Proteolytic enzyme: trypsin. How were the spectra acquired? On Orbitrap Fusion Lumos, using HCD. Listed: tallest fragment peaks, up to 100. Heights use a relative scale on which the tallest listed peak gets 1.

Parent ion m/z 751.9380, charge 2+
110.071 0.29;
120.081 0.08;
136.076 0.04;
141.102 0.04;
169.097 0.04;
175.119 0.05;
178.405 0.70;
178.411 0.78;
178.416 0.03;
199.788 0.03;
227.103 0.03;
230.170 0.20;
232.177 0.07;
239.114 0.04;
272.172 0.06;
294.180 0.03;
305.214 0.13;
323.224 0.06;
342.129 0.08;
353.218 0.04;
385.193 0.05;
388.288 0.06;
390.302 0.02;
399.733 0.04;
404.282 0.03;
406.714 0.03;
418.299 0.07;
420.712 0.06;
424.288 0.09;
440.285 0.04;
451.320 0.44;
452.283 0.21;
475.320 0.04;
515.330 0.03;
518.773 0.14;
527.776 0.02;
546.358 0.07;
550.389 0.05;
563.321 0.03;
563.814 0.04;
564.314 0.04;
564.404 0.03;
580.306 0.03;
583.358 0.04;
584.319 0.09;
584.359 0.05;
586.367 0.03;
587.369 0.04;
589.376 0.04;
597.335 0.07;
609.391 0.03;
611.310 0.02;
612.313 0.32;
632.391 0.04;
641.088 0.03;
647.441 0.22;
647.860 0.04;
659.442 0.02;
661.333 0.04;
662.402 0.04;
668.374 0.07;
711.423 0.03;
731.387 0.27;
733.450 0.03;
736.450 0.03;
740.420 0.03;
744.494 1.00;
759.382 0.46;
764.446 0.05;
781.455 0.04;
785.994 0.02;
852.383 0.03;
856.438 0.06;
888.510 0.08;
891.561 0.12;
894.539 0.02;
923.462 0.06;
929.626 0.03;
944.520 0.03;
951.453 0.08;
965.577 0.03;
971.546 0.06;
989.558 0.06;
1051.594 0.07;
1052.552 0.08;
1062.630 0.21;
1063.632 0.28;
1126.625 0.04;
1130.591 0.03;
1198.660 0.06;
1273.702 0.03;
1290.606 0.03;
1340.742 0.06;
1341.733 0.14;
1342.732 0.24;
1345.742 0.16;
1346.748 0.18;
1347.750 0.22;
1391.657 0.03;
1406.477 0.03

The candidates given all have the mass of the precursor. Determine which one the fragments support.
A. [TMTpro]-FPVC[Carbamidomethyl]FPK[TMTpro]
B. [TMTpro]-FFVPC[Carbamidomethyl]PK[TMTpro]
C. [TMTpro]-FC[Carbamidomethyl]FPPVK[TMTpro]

C fits best. Number of matched b and y ions: 4 for A, 4 for B and 11 for C.

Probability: 0.99
Fragment matches:
  744.494 y(4)+
  759.382 b(3)+
  451.320 y(1)+
  612.313 b(2)+
  731.387 a(3)+
  647.441 y(3)+
  452.283 b(1)+
  305.214 cleaved tag
  891.561 y(5)+
  424.288 a(1)+
  584.319 a(2)+
  120.081 F immonium
  1052.552 b(6)+
  1051.594 y(6)+
  856.438 b(4)+
  550.389 y(2)+
  294.180 int. PPV